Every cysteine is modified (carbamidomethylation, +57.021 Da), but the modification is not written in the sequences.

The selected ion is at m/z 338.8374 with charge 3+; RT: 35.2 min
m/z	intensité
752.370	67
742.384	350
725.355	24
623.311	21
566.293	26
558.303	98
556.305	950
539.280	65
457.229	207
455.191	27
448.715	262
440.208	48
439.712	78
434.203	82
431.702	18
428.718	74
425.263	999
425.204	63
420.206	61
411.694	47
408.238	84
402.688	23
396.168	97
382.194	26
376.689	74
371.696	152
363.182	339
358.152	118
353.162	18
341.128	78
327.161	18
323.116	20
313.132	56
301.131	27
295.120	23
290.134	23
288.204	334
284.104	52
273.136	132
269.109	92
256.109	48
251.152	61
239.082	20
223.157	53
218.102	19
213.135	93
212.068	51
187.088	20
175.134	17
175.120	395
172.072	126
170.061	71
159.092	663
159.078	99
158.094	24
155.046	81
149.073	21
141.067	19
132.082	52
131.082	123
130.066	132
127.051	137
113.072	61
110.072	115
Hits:
#1 TGNWMHIR	0.99
Chemical formula: C44H67N15O11S; Error: +3.8 ppm; Explained intensity: 78%; Neutral mass: 1013.490 Da
Peak assignments: 175.120 y1, 288.204 y2, 425.263 y3, 213.135 y3^2, 556.305 y4, 742.384 y5, 371.696 y5^2, 428.718 y6^2, 457.229 y7^2, 159.078 b2, 158.094 y1-NH3, 408.238 y3-NH3, 539.280 y4-NH3, 725.355 y5-NH3, 363.182 y5-NH3^2, 420.206 y6-NH3^2, 448.715 y7-NH3^2, 141.067 b2-H2O, 411.694 b7-H2O^2, 131.082 a2, 172.072 internal-GN, 223.157 internal-HI-CO, 251.152 internal-HI, 269.109 internal-MH, 273.136 internal-NW-CO, 301.131 internal-NW, 358.152 internal-GNW, 382.194 internal-MHI, 455.191 internal-WMH, 110.072 H immonium, 159.092 W immonium

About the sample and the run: Organism(s): Homo sapiens. Precursors were fragmented using HCD.